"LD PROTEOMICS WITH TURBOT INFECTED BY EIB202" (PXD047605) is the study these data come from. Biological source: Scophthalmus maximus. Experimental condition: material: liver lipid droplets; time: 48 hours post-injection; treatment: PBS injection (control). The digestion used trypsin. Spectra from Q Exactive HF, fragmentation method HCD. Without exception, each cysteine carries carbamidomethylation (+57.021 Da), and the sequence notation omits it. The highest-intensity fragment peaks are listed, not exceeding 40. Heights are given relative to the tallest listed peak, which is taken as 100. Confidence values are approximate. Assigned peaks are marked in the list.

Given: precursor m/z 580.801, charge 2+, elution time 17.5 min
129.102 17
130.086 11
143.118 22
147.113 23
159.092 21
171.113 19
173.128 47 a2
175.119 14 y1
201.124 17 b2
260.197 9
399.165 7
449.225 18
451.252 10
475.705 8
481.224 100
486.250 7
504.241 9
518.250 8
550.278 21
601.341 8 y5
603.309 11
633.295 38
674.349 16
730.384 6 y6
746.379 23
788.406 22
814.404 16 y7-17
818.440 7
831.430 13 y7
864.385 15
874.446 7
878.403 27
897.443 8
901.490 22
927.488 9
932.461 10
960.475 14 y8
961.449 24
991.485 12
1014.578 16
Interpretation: SLETEAQNLR
How sure: 99%
Runners-up: nothing close
Modifications: none; Elemental formula: C47H81N15O19; Explained intensity: 19%; Bonds covered: 5 of 9; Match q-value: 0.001; Precursor neutral mass: 1159.587 Da
Further peaks fit a co-eluting peptide: AVLGM[Oxidation]AVEAER [z=2] - 171.11 -> b2, 504.24 -> y4, 603.31 -> y5, 674.35 -> y6, 878.40 -> y8, 991.49 -> y9